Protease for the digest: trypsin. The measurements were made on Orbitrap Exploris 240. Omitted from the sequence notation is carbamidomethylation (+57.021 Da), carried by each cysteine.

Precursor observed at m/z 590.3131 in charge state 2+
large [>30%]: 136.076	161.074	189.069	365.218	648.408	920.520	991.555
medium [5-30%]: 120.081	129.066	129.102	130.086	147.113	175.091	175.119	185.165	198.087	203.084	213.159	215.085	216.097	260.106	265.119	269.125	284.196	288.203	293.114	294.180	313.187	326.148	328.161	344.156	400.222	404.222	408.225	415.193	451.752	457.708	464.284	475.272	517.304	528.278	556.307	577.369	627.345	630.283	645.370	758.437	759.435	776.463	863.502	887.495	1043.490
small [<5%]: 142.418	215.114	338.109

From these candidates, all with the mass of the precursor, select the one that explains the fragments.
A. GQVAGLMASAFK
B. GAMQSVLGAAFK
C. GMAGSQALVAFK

C. b and y ions matched in the spectrum: 3 for A, 6 for B and 12 for C.

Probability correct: 99%
Peak labels: a2 (161.074), b2 (189.069), y3 (365.218), y6 (648.408), y9 (920.520), y10 (991.555), y1 (147.113), y2 (294.180), y4 (464.284), y8 (863.502), y5 (577.369), y7-NH3 (759.435), y1-H2O (129.102), immonium F (120.081), y1-NH3 (130.086), b3 (260.106), int. AGSQ (344.156), int. SQAL (400.222), int. AG (129.066), int. SQ (216.097), int. SQ-H2O (198.087), int. LV-CO (185.165), int. QAL (313.187), int. MA (203.084), y7 (776.463), int. ALV (284.196), int. LV (213.159), int. MA-CO (175.091)